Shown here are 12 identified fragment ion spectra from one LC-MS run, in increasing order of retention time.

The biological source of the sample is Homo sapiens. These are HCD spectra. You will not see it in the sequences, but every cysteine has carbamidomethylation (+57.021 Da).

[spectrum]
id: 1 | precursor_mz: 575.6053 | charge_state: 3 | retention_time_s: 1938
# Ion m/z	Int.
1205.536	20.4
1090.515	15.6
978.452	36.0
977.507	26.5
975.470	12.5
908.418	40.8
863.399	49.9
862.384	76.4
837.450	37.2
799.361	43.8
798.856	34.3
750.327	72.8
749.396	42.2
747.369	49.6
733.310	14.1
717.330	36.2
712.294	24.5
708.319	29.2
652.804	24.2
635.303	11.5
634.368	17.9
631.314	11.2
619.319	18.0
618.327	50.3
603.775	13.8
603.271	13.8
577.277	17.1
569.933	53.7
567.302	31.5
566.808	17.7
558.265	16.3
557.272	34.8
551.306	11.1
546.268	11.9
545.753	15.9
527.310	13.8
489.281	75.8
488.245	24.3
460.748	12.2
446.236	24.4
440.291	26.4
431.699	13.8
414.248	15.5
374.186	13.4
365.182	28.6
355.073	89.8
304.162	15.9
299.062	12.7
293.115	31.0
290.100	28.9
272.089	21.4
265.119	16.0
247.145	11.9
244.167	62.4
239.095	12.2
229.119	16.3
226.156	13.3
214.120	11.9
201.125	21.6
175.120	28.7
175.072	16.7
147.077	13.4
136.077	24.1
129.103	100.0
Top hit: KYEVDDIDEEGKER
Estimated probability: 0.99
Modified residues: none
Chemical formula: C72H113N19O30
Error: +2.3 ppm
Protein's organism: Homo sapiens
Stretches of unproven order: G11-K12
Peak annotations:
mz,ion
136.077,immonium Y
175.120,y1
201.125,int EV-28
229.119,int EV
265.119,int YE-28
293.115,int YE
304.162,y2
365.182,y6-18^2
374.186,y6^2
414.248,y3-18
431.699,y7^2
488.245,y8^2
489.281,y4
545.753,y9^2
569.933,parent-17^3
603.271,y10^2
603.775,y10^2 M+1
618.327,y5
635.303,b5
652.804,y11^2
708.319,y12-18^2
717.330,y12^2
733.310,b6-17
747.369,y6
750.327,b6
798.856,y13^2
799.361,y13^2 M+1
862.384,y7
863.399,b7
975.470,y8
978.452,b8
1090.515,y9
1205.536,y10

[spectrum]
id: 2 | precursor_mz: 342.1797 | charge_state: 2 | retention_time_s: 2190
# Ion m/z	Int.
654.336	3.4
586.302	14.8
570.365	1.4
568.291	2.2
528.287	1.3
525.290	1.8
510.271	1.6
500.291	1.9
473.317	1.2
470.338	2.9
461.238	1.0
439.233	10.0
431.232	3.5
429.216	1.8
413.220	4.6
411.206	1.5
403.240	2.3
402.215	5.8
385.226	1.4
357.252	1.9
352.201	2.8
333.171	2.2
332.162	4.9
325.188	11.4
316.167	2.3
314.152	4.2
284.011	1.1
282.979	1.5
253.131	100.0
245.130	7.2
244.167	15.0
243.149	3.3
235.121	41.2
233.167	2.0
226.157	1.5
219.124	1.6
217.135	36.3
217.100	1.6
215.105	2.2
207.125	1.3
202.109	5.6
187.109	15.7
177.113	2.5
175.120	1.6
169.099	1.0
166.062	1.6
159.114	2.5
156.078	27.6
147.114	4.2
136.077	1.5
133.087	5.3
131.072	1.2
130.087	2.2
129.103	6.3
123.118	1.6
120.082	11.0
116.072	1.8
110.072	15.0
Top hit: PFSVPH
Estimated probability: 0.98
Modified residues: none
Chemical formula: C33H46N8O8
Error: +1.4 ppm
Protein's organism: Homo sapiens
Stretches of unproven order: none
Peak annotations:
mz,ion
110.072,immonium H
120.082,immonium F
156.078,y1
159.114,int SV-28
169.099,int SV-18
187.109,int SV
217.135,a2
235.121,y2-18
245.130,b2
253.131,y2
314.152,b3-18
332.162,b3
352.201,y3
403.240,a4
413.220,b4-18
431.232,b4
439.233,y4
500.291,a5
510.271,b5-18
528.287,b5
568.291,y5-18
586.302,y5

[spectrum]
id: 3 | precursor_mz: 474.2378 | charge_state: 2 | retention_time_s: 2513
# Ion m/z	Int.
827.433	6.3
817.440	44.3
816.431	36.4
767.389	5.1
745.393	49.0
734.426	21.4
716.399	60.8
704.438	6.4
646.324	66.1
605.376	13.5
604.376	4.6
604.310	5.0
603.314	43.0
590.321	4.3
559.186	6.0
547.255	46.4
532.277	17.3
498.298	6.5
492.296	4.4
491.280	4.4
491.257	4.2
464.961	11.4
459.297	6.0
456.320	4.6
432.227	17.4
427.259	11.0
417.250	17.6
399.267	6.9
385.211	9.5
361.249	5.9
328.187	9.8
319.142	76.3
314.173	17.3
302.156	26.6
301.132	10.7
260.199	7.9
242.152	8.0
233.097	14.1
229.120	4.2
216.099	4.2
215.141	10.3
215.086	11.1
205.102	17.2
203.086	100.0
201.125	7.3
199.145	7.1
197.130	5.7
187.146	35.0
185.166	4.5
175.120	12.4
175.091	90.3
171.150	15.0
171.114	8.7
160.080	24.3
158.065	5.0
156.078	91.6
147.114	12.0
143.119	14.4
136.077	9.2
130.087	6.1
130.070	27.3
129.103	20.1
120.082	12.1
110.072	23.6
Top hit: MAVVDIYH
Estimated probability: 0.99
Modified residues: none
Chemical formula: C43H66N10O12S
Error: +3.0 ppm
Protein's organism: Homo sapiens
Stretches of unproven order: none
Peak annotations:
mz,ion
110.072,immonium H
136.077,immonium Y
143.119,int AV-28
156.078,y1
171.114,int AV
171.150,int VV-28
175.091,a2
199.145,int VV
201.125,int DI-28
203.086,b2
229.120,int DI
301.132,y2-18
302.156,b3
314.173,int VVD
319.142,y2
328.187,int VDI
385.211,int AVVD
427.259,int VVDI
432.227,y3
491.257,int VDIY
547.255,y4
646.324,y5
745.393,y6
816.431,y7

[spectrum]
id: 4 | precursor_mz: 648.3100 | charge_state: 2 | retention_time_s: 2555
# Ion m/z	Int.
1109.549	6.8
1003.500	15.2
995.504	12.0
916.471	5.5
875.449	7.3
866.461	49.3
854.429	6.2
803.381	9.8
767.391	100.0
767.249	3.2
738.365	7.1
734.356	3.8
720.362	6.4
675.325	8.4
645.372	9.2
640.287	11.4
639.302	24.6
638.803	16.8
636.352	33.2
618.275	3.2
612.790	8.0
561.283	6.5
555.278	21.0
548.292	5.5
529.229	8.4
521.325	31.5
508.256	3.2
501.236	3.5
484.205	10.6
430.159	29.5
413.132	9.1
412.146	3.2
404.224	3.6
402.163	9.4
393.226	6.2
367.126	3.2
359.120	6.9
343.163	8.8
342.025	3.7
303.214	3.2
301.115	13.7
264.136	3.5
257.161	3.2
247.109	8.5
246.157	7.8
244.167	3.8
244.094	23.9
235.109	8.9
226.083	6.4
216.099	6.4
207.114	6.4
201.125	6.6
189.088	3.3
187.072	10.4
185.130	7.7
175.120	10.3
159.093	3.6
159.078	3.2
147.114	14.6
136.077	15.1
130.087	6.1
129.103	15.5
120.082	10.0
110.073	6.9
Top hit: ADNEVMDAFRK
Estimated probability: 0.99
Modified residues: none
Chemical formula: C54H86N16O19S
Error: +6.1 ppm
Protein's organism: Homo sapiens
Stretches of unproven order: A8-F9
Peak annotations:
mz,ion
120.082,immonium F
129.103,y1-18
130.087,y1-17
147.114,y1
159.078,a2
187.072,b2
216.099,int NE-28
226.083,int NE-18
244.094,int NE
301.115,b3
303.214,y2
343.163,int NEV
359.120,int DNE
402.163,a4
412.146,b4-18
413.132,b4-17
430.159,b4
501.236,a5
521.325,y4
529.229,b5
555.278,y9^2
612.790,y10^2
636.352,y5
639.302,parent-18^2
767.391,y6
866.461,y7
995.504,y8
1109.549,y9

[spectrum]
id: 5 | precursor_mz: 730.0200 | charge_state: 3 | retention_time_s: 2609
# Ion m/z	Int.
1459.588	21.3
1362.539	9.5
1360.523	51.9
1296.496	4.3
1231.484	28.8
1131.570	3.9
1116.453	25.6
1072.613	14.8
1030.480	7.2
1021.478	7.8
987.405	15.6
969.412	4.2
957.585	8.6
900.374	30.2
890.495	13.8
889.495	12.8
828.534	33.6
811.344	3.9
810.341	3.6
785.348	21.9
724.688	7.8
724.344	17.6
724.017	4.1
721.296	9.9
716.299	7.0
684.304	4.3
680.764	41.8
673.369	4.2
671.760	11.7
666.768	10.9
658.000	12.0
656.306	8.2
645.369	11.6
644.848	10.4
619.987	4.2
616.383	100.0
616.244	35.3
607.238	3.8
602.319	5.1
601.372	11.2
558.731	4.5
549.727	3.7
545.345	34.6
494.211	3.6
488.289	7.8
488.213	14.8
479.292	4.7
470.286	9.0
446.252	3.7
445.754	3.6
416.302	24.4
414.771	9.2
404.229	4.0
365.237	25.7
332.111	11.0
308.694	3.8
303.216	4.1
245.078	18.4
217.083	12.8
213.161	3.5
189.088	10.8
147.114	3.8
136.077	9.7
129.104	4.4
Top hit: SEDRPAEDSEDEVLAELRK
Estimated probability: 0.99
Modified residues: none
Chemical formula: C89H146N26O38
Error: +4.1 ppm
Protein's organism: Homo sapiens
Stretches of unproven order: S1-E2, P5-A6
Peak annotations:
mz,ion
129.104,y1-18
147.114,y1
189.088,a2
213.161,int VL
217.083,b2
245.078,int ED
303.216,y2
308.694,y5^2
332.111,b3
365.237,y6^2
414.771,y7^2
416.302,y3
470.286,y8-18^2
479.292,y8^2
488.213,b4
494.211,b9^2
545.345,y4
549.727,b10-18^2
558.731,b10^2
607.238,b11-18^2
616.244,b11^2
616.383,y5
644.848,y11^2
656.306,b6
658.000,y17^3
671.760,b12-18^2
680.764,b12^2
721.296,b13-18^2
724.017,parent-18^3
724.344,parent-17^3
785.348,b7
828.534,y7
900.374,b8
957.585,y8
987.405,b9
1021.478,b18^2
1072.613,y9
1116.453,b10
1231.484,b11
1360.523,b12
1459.588,b13

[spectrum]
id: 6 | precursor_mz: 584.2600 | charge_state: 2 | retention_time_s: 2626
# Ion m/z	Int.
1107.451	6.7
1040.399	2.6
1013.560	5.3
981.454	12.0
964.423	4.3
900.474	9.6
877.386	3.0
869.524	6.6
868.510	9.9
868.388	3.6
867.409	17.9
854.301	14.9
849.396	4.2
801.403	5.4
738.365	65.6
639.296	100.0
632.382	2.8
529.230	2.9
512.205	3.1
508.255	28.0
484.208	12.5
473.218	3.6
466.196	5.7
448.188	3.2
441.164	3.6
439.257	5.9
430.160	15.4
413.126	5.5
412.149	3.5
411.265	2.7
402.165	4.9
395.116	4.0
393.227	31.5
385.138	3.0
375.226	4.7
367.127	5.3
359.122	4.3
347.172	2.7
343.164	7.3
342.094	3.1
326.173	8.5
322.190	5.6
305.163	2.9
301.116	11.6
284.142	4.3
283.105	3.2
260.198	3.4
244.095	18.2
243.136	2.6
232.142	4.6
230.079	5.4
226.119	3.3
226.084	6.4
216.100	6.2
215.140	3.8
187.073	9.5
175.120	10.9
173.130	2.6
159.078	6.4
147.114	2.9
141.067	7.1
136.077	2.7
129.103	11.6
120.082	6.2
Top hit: ADNEVMDAFR
Estimated probability: 0.99
Modified residues: none
Chemical formula: C48H74N14O18S
Error: +2.4 ppm
Protein's organism: Homo sapiens
Stretches of unproven order: A1-D2
Peak annotations:
mz,ion
120.082,immonium F
159.078,a2
175.120,y1
187.073,b2
216.100,int NE-28
226.084,int NE-18
230.079,int DN
244.095,int NE
283.105,b3-18
301.116,b3
305.163,y2-17
322.190,y2
343.164,int NEV
359.122,int DNE
393.227,y3
402.165,a4
412.149,b4-18
430.160,b4
508.255,y4
512.205,b5-17
529.230,b5
639.296,y5
738.365,y6
849.396,y7-18
867.409,y7
964.423,y8-17
981.454,y8

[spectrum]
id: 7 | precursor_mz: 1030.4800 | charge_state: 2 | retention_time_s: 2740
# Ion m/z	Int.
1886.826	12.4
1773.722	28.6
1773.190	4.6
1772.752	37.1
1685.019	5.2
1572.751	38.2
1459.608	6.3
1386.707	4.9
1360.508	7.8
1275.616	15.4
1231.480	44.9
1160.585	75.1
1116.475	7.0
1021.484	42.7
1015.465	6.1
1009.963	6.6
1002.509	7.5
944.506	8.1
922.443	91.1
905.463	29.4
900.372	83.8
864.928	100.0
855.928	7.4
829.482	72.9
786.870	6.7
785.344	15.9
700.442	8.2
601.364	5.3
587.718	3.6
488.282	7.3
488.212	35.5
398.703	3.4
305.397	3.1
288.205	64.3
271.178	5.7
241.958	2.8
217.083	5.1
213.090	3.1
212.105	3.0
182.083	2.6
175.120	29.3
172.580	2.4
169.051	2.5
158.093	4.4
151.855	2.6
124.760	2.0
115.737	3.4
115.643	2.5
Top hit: SEDRPAEDSEDEVLAELR
Estimated probability: 0.99
Modified residues: none
Chemical formula: C83H134N24O37
Error: +5.5 ppm
Protein's organism: Homo sapiens
Stretches of unproven order: S1-E2, P5-E7, S9-E10, A15-E16
Peak annotations:
mz,ion
158.093,y1-17
175.120,y1
217.083,b2
271.178,y2-17
288.205,y2
488.212,b4
488.282,y4
601.364,y5
700.442,y6
785.344,b7
786.870,y14^2
829.482,y7
855.928,y15-18^2
864.928,y15^2
900.372,b8
922.443,y16^2
944.506,y8
1021.484,parent-18^2
1160.585,y10
1231.480,b11
1275.616,y11
1360.508,b12
1459.608,b13
1572.751,y14
1772.752,b16

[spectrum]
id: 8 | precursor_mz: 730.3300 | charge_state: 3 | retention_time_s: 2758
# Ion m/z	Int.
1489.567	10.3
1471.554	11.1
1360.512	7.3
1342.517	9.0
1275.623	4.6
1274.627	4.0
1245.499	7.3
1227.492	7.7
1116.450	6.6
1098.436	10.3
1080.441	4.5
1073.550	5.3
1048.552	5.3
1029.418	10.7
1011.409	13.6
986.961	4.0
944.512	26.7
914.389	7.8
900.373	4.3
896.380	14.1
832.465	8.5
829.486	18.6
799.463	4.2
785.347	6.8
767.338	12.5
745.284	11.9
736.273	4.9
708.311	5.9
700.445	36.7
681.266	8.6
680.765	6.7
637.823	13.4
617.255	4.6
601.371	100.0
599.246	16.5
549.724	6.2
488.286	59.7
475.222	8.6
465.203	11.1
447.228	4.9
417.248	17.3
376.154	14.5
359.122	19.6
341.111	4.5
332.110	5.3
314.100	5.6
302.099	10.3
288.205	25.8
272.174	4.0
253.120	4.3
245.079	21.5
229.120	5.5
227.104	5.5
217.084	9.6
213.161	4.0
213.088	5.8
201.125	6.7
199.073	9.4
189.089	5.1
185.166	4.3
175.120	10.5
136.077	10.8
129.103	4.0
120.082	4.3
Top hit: ESEDRPAEDSEDEVLAELR
Estimated probability: 0.90
Modified residues: none
Chemical formula: C88H141N25O40
Error: -3.9 ppm
Protein's organism: Homo sapiens
Stretches of unproven order: E1-S2, E3-R5, P6-A7
Peak annotations:
mz,ion
175.120,y1
185.166,int VL-28
189.089,a2
199.073,b2-18
201.125,int EV-28
213.161,int VL
217.084,b2
229.120,int EV
245.079,int ED
288.205,y2
314.100,int SED-18
332.110,int SED
417.248,y3
488.286,y4
549.724,b10-18^2
599.246,b5-18
601.371,y5
617.255,b5
680.765,b12^2
681.266,b12^2 M+1
700.445,y6
745.284,b13^2
767.338,b7-18
785.347,b7
829.486,y7
896.380,b8-18
914.389,b8
944.512,y8
986.961,y17^2
1011.409,b9-18
1029.418,b9
1073.550,y9
1098.436,b10-18
1116.450,b10
1227.492,b11-18
1245.499,b11
1275.623,y11
1342.517,b12-18
1360.512,b12
1471.554,b13-18
1489.567,b13

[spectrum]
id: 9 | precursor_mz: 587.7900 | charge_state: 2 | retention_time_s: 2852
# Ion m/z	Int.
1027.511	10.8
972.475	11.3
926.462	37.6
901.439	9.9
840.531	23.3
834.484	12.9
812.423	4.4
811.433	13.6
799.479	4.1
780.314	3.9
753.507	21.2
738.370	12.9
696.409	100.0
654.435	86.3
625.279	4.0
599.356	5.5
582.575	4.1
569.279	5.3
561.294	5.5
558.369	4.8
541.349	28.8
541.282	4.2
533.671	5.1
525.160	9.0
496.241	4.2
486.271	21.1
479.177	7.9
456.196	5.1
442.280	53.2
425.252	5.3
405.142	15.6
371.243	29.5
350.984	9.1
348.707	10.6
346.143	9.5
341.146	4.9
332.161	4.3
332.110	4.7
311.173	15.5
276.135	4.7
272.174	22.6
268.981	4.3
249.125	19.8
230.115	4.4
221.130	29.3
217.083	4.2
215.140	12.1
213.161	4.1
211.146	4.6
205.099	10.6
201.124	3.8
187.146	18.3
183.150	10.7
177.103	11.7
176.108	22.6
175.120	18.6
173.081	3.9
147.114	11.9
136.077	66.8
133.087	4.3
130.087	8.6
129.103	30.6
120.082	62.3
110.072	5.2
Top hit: FTDDPIDVPR
Estimated probability: 0.99
Modified residues: none
Chemical formula: C52H79N13O18
Error: -1.0 ppm
Protein's organism: Homo sapiens
Stretches of unproven order: none
Peak annotations:
mz,ion
120.082,immonium F
175.120,y1
221.130,a2
249.125,b2
272.174,y2
332.110,int TDD
346.143,b3-18
348.707,y6^2
371.243,y3
479.177,b4
486.271,y4
599.356,y5
696.409,y6
811.433,y7
926.462,y8
1027.511,y9

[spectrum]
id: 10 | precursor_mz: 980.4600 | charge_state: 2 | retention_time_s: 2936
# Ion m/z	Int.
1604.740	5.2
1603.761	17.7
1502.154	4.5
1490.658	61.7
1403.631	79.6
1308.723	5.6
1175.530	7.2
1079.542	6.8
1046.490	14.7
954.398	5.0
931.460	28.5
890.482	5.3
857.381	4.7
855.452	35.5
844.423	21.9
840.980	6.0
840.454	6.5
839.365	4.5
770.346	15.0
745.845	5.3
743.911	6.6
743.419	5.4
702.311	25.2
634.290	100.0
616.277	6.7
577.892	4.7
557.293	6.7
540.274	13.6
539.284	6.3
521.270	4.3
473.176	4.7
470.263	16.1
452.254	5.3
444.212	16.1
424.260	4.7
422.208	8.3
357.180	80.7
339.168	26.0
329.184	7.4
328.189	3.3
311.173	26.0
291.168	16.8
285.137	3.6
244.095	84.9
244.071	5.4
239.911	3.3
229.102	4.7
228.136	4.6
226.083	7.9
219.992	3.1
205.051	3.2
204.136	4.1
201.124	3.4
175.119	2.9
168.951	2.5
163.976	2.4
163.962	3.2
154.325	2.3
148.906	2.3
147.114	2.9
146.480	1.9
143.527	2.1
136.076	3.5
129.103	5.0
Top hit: ENIISPMEDSPIPDMSGK
Estimated probability: 0.99
Modified residues: none
Chemical formula: C82H134N20O31S2
Error: +4.5 ppm
Protein's organism: Homo sapiens
Stretches of unproven order: E1-N2, P6-M7, P11-I12, P13-D14
Peak annotations:
mz,ion
129.103,y1-18
147.114,y1
201.124,int IS
204.136,y2
226.083,b2-18
228.136,int NI
229.102,int PM
244.095,b2
291.168,y3
329.184,a3
339.168,b3-18
357.180,b3
422.208,y4
452.254,b4-18
470.263,b4
473.176,int PMED
539.284,b5-18
540.274,b5-17
557.293,b5
616.277,y6-18
634.290,y6
702.311,y13^2
844.423,y8
931.460,y9
1046.490,y10
1175.530,y11
1403.631,y13
1490.658,y14
1603.761,y15

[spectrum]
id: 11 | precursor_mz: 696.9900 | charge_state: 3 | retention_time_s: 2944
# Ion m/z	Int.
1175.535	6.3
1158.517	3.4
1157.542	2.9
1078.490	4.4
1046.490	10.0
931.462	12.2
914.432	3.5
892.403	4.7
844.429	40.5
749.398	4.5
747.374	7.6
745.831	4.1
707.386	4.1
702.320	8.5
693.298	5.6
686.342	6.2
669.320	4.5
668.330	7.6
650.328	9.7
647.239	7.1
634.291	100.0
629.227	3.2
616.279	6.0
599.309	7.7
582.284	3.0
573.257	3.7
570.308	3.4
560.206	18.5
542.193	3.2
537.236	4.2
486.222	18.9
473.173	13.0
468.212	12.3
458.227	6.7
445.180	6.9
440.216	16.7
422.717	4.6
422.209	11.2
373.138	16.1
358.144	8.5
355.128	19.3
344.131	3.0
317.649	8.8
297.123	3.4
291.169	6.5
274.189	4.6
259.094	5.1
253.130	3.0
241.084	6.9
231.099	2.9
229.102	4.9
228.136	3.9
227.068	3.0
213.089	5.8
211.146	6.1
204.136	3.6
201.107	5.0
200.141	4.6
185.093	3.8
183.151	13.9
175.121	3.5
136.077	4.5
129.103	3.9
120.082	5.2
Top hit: EENIISPMEDSPIPDMSGK
Estimated probability: 0.99
Modified residues: none
Chemical formula: C87H141N21O34S2
Error: +4.3 ppm
Protein's organism: Homo sapiens
Stretches of unproven order: P7-M8, G18-K19
Peak annotations:
mz,ion
129.103,y1-18
183.151,int PI-28
185.093,int SP
200.141,int NI-28
201.107,int PM-28
204.136,y2
211.146,int PI
213.089,int PD
228.136,int NI
229.102,int PM
231.099,a2
241.084,b2-18
259.094,b2
291.169,y3
317.649,y6^2
344.131,int PDM
355.128,b3-18
358.144,int PME
373.138,b3
422.209,y4
422.717,y8^2
445.180,int SPME
458.227,a4
468.212,b4-18
473.173,int PMED
486.222,b4
537.236,y5
560.206,int PMEDS
582.284,b5-17
599.309,b5
616.279,y6-18
634.291,y6
668.330,b6-18
669.320,b6-17
686.342,b6
702.320,y13^2
745.831,y14^2
747.374,y7
844.429,y8
914.432,b8
931.462,y9
1046.490,y10
1158.517,b10
1175.535,y11

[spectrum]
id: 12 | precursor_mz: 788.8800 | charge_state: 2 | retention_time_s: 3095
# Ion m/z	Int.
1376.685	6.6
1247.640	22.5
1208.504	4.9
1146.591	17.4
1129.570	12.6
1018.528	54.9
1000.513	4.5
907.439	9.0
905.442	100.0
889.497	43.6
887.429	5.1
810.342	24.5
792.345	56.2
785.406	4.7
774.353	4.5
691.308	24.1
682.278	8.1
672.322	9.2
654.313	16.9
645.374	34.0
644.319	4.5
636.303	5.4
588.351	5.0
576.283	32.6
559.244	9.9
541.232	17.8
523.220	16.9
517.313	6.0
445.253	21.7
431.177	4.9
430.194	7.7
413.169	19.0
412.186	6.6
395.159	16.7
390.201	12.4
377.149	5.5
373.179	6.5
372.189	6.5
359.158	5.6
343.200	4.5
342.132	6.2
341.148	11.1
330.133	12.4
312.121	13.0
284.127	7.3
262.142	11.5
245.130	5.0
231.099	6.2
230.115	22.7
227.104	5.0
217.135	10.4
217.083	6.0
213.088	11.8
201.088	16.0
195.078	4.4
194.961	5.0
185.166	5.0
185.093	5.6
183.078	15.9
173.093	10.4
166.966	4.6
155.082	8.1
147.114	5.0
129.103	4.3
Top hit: EAETQILTDWQDK
Estimated probability: 0.99
Modified residues: none
Chemical formula: C68H105N17O26
Error: +2.4 ppm
Protein's organism: Homo sapiens
Stretches of unproven order: E1-A2
Peak annotations:
mz,ion
129.103,y1-18
147.114,y1
173.093,a2
183.078,b2-18
201.088,b2
213.088,int ET-18
217.083,int TD
230.115,int TQ
231.099,int ET
262.142,y2
312.121,b3-18
330.133,b3
341.148,int ETQ-18
343.200,int TQI
359.158,int ETQ
372.189,y3-18
373.179,y3-17
390.201,y3
413.169,b4-18
430.194,int AETQ
431.177,b4
541.232,b5-18
559.244,b5
576.283,y4
654.313,b6-18
672.322,b6
691.308,y5
774.353,y6-18
785.406,b7
887.429,y7-18
905.442,y7
1000.513,y8-18
1018.528,y8
1129.570,y9-17
1146.591,y9
1247.640,y10
1376.685,y11